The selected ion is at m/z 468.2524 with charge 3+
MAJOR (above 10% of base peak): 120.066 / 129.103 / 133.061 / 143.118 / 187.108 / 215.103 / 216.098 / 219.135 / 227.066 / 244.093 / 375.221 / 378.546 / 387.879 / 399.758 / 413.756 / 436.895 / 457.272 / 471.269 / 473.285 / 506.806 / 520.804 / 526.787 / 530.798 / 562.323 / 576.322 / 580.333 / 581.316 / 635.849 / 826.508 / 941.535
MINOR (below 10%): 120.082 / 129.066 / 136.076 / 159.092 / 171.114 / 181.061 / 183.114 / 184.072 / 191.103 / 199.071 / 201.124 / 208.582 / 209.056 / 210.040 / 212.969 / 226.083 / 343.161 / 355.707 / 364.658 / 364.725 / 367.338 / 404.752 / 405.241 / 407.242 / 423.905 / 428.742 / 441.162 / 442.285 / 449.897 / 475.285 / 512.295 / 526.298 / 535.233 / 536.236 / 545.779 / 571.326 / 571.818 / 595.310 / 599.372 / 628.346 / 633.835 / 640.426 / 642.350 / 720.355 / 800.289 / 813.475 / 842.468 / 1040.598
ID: DQVDWRKKGAVT, 0.99
Calculated monoisotopic mass: 1401.7365 Da; Precursor mass error: -0.8 ppm; Explained intensity: 40%; Backbone bonds with an ion: 6 of 11; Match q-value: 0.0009; Protein: Cathepsin L-like (LOC113506377, A0A7E5WWZ6); Position in protein: 126-137; Observed mass: 1401.735 Da; Residues the ladder does not order: D1-Q2, W5-K7, K8-A10
Fragment ions: 120.066 = y1 | 159.092 = immonium W | 201.124 = y2-H2O | 216.098 = a2 | 219.135 = y2 | 226.083 = b2-H2O | 227.066 = b2-NH3 | 244.093 = b2 | 343.161 = b3 | 441.162 = b4-NH3 | 457.272 = y5-H2O | 473.285 = y8²⁺ | 475.285 = y5 | 530.798 = y9²⁺ | 571.326 = y10-H2O²⁺ | 571.818 = y10-NH3²⁺ | 580.333 = y10²⁺ | 633.835 = b11-NH3²⁺ | 635.849 = y11-NH3²⁺ | 642.350 = b11²⁺

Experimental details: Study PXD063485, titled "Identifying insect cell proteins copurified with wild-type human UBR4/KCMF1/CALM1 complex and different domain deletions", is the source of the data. Organism: Trichoplusia ni. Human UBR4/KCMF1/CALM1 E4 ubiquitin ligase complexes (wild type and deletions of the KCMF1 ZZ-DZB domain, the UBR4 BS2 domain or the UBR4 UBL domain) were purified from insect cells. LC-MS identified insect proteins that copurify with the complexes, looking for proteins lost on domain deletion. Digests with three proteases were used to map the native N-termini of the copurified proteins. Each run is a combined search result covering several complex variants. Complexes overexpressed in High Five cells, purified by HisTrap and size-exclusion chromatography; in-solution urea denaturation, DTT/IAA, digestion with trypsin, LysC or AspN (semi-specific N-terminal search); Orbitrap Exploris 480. Experimental condition: strain: High Five cells; material: purified recombinant human UBR4/KCMF1/CALM1 complex with copurified insect proteins; extract: HisTrap affinity and size-exclusion purification. Digestion was done with Asp-N. The mass spectrometer used was Orbitrap Exploris 480, with HCD as the fragmentation method.